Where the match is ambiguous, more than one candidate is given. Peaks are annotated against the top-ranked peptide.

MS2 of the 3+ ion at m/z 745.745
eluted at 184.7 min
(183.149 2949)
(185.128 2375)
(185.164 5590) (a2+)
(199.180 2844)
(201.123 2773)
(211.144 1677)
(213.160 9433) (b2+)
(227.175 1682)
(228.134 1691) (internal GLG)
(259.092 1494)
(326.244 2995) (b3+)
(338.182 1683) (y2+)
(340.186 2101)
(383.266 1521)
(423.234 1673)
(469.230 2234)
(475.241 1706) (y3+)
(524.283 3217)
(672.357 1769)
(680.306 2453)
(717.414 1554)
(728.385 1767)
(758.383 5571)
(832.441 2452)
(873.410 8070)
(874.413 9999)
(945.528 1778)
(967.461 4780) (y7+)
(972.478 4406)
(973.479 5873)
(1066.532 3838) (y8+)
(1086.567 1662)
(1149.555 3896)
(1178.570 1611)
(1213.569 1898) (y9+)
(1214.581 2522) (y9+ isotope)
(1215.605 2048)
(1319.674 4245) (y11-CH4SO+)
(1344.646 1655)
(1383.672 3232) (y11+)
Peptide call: VLLLGLGSVGLM(+15.99)VSEYLHYR (strong)
Chemical formula: C103H167N25O28S | Monoisotopic mass: 2234.2133 Da | Matched intensity: 34% | Source protein: Chlorobiumquinone synthase BchC related protein (CT1197, Q8KD57) | Species: Chlorobaculum tepidum | Neutral mass: 2234.213 Da | Residues the ladder does not order: V1-L2, L4-V9, G10-L11, S14-L17, Y19-R20
Likely interfering peptide: ALQYGM(+15.99)PLEELVDSFTFTR, charge 3, m/z 745.03; its peaks: b2+ 185.13, y3+ 423.23, y4+ 524.28, b6+ 680.31, y6+ 758.38, y7+ 873.41, y8+ 972.48

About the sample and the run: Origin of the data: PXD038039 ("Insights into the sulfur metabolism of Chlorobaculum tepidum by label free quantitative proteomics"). The specimen is from Chlorobaculum tepidum TLS. Sample details: material: whole cell lysate; time: 40 hours post incubation. The proteins underwent trypsin digestion. Tandem mass spectra were obtained by HCD.